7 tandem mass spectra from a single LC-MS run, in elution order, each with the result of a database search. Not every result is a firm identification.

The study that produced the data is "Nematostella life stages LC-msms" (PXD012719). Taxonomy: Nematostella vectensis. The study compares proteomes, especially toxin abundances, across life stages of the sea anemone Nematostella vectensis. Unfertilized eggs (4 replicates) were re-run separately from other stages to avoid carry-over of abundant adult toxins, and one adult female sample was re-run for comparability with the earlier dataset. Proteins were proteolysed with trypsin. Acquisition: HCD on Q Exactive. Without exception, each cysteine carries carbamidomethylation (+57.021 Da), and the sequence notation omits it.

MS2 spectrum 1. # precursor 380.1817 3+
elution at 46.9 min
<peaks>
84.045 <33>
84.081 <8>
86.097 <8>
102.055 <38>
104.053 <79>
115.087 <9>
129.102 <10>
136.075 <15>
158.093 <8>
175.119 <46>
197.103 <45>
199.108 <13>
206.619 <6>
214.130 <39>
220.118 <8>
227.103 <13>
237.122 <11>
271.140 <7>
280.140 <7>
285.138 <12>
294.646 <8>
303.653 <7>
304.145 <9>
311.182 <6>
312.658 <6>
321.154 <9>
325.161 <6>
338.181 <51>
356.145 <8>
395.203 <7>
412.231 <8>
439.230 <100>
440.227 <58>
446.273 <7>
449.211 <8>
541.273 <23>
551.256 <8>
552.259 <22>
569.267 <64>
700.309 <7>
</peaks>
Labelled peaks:
m/z 84.045: imm E-H2O
m/z 102.055: imm E
m/z 104.053: imm M
m/z 136.075: imm Y
m/z 158.093: y_1-NH3
m/z 175.119: y_1
m/z 197.103: b_2-NH3
m/z 199.108: internal-PE-CO
m/z 214.130: b_2
m/z 220.118: y_3^2
m/z 227.103: internal-PE
m/z 285.138: b_5^2
m/z 311.182: b_3
m/z 321.154: y_2-NH3
m/z 338.181: y_2
m/z 356.145: internal-PEE
m/z 412.231: a_4
m/z 439.230: y_3
m/z 440.227: b_4
m/z 541.273: a_5
m/z 551.256: b_5-H2O
m/z 552.259: y_4-H2O
m/z 569.267: b_5
m/z 700.309: b_6
Proposed sequence: GRPEEMTYR (99%)
Modifications: none
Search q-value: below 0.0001

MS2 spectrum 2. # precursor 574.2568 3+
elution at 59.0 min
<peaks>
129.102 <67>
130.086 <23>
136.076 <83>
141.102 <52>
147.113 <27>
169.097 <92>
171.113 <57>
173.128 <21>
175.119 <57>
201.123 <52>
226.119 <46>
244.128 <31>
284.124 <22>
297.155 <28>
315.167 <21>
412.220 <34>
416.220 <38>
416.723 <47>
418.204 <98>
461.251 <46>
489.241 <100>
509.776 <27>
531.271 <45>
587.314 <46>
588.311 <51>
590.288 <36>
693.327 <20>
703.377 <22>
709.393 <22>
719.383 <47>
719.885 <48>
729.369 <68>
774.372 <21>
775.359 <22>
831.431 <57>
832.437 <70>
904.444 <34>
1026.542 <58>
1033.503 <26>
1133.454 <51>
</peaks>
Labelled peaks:
m/z 136.076: imm Y
m/z 175.119: y_1
m/z 418.204: y_4
m/z 489.241: y_5
m/z 588.311: y_6
m/z 693.327: y_12^2
m/z 774.372: y_8
m/z 1133.454: b_9
Proposed sequence: GDYYRYEGEVAGADR (90%)
Modifications: none
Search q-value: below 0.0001
Likely also present: LGGSPFGPAGTGK (2+), giving y_1 147.113, b_2 171.113, b_4 315.167, b_5 412.220, y_7 587.314, y_9 831.431

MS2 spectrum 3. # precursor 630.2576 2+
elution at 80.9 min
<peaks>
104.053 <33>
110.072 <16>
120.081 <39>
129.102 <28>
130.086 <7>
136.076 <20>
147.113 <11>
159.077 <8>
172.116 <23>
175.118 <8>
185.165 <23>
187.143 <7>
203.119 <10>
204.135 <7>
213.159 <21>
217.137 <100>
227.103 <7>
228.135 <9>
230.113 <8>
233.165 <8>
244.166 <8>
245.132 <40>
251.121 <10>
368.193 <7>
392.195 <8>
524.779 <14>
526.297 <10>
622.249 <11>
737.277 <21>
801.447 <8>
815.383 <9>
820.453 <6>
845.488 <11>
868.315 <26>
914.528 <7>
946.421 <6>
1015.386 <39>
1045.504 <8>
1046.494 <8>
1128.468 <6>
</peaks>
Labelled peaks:
m/z 104.053: imm M
m/z 120.081: imm F
m/z 129.102: y_1-H2O
m/z 130.086: y_1-NH3
m/z 147.113: y_1
m/z 204.135: y_2
m/z 217.137: a_2
m/z 245.132: b_2
m/z 392.195: b_3
m/z 622.249: y_5
m/z 737.277: y_6
m/z 868.315: y_7
m/z 1015.386: y_8
m/z 1128.468: y_9
Proposed sequence: MLFMDCEEGK (99%)
Modifications: only the fixed ones
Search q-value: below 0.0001

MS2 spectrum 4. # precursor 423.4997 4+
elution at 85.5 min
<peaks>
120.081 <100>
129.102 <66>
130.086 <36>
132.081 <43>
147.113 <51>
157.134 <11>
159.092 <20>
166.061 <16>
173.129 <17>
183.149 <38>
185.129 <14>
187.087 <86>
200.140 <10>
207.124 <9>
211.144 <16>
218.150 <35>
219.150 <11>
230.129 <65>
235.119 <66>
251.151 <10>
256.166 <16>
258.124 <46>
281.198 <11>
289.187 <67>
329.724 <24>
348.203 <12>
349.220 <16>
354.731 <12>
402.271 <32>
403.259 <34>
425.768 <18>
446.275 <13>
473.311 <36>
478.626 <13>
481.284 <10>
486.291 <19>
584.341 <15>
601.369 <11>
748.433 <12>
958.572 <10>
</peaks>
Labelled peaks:
m/z 120.081: imm F
m/z 129.102: y_1-H2O
m/z 130.086: y_1-NH3
m/z 147.113: y_1
m/z 157.134: internal-AI-CO
m/z 159.092: imm W
m/z 183.149: internal-PI-CO
m/z 185.129: internal-AI
m/z 200.140: y_2-H2O
m/z 207.124: internal-PH-CO
m/z 211.144: internal-PI
m/z 218.150: y_2
m/z 230.129: a_2
m/z 235.119: internal-PH
m/z 251.151: internal-HI
m/z 256.166: internal-AIA
m/z 258.124: b_2
m/z 289.187: y_3
m/z 348.203: internal-PHI
m/z 402.271: y_4
m/z 446.275: y_12^3
m/z 473.311: y_5
m/z 478.626: y_13^3
m/z 584.341: y_6-NH3
m/z 601.369: y_6
m/z 748.433: y_7
m/z 958.572: y_9
Proposed sequence: AWPHIKPIFQAIAAK (99%)
Modifications: none
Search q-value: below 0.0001

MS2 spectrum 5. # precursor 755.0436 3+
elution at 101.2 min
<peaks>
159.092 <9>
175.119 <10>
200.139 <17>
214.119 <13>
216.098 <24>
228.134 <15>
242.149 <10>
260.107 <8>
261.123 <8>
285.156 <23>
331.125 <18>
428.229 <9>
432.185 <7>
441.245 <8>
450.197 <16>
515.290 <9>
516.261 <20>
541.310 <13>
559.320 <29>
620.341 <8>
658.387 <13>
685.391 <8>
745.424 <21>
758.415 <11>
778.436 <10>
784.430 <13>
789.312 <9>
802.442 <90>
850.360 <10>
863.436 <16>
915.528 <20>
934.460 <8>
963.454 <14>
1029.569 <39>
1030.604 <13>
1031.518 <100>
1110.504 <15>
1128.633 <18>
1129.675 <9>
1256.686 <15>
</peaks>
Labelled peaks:
m/z 159.092: imm W
m/z 175.119: y_1
m/z 216.098: b_2
m/z 331.125: b_3
m/z 559.320: y_5-CH4SO
m/z 789.312: b_7
Proposed sequence: TNDGSQWLQVNLGNITM[Oxidation]VTR (60%)

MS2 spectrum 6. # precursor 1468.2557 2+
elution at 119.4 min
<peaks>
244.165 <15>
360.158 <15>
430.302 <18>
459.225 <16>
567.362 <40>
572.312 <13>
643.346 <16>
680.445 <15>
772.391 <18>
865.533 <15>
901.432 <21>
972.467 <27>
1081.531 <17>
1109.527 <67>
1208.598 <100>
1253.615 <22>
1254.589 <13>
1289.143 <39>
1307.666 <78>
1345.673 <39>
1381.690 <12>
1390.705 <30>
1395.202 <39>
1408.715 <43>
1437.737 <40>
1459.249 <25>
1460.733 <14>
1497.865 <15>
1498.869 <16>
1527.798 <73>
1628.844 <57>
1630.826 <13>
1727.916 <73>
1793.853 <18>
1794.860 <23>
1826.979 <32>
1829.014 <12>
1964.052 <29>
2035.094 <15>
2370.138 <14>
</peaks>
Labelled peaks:
m/z 360.158: b_3
m/z 430.302: y_4
m/z 459.225: b_4
m/z 567.362: y_5
m/z 572.312: b_5
m/z 643.346: b_6
m/z 680.445: y_6
m/z 772.391: b_7
m/z 865.533: y_8
m/z 901.432: b_8
m/z 972.467: b_9
m/z 1081.531: a_10
m/z 1109.527: b_10
m/z 1208.598: b_11
m/z 1253.615: b_23^2
m/z 1307.666: b_12
m/z 1345.673: b_25^2
m/z 1390.705: b_13-H2O
m/z 1395.202: b_26^2
m/z 1408.715: b_13
m/z 1459.249: precursor-H2O^2
m/z 1527.798: y_14
m/z 1628.844: y_15
m/z 1727.916: y_16
m/z 1826.979: y_17
m/z 1964.052: y_18
m/z 2035.094: y_19
Proposed sequence: MVEVLAEEAHVVTPMSEFAGQIHAIVK (99%)
Modifications: none
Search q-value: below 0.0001

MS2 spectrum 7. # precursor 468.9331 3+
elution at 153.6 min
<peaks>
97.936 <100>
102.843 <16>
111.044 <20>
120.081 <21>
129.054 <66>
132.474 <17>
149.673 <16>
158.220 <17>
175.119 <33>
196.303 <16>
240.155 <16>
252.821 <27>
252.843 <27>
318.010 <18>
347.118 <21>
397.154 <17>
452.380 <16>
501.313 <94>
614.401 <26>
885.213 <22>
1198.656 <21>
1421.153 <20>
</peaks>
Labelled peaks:
m/z 120.081: imm F
m/z 175.119: y_1
m/z 347.118: b_2
m/z 501.313: y_4
m/z 614.401: y_5
Proposed sequence: CWIFALLNVIR (90%)
Modifications: only the fixed ones
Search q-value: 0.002